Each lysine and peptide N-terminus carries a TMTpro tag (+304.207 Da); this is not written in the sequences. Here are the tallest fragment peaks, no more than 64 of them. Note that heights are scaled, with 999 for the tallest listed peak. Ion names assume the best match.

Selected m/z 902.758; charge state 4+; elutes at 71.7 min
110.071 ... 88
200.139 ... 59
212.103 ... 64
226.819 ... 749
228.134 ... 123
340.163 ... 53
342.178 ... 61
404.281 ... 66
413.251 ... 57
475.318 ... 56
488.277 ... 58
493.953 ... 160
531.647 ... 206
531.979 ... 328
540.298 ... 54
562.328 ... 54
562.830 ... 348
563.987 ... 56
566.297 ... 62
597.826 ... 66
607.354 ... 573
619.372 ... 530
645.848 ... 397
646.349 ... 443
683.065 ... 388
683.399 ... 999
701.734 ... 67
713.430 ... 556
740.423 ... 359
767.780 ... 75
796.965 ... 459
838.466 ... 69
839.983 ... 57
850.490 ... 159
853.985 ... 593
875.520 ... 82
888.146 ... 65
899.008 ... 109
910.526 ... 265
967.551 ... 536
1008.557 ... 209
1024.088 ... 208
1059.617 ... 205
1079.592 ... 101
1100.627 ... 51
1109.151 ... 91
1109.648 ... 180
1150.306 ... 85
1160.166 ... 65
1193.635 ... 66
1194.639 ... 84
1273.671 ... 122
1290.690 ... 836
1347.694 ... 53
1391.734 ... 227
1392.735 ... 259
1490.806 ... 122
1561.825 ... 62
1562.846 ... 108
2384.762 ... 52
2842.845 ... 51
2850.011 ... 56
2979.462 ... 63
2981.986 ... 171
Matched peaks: 110.071: immonium H, 200.139: int(NL-CO), 212.103: int(PN), 228.134: int(NL), 340.163: int(PNAG), 342.178: int(NLN), 540.298: y10^2+, 562.830: b5^2+, 619.372: b6^2+, 645.848: y12^2+, 646.349: y12^2+ M+1, 683.399: b7^2+, 713.430: y6, 740.423: b8^2+, 796.965: b9^2+, 850.490: y7, 853.985: b10^2+, 910.526: b11^2+, 967.551: b12^2+, 1008.557: y9, 1024.088: b13^2+, 1059.617: b14^2+, 1079.592: y10, 1100.627: b15-NH3^2+, 1109.151: b15^2+, 1109.648: b15^2+ M+1, 1193.635: y11, 1194.639: y11 M+1, 1273.671: y12-NH3, 1290.690: y12, 1391.734: y13, 1392.735: y13 M+1, 1490.806: y14
Peptide candidates: {"NASDKIQNLNLNLAVTPNAGTHPVQTLR": 0.99}
Calculated mass: 3607.0091 Da; Share of listed intensity explained: 68%; Bond coverage: 17 of 27; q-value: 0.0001; Source protein: Putative lipoprotein (Bd0296, Q6MR05); Taxon: Bdellovibrio bacteriovorus; Order not shown by the fragments: N1-K5, G20-T21, P23-R28

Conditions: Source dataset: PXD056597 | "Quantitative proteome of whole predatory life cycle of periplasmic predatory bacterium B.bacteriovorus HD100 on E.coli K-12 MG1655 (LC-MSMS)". Sample source (organism): Bdellovibrio bacteriovorus HD100. The sample: strain: HD100 and K-12 MG1655; material: cell pellet; genotype: wild type; medium: Ca/HEPES buffer. The proteins had been digested by trypsin. Acquired on Orbitrap Fusion Lumos.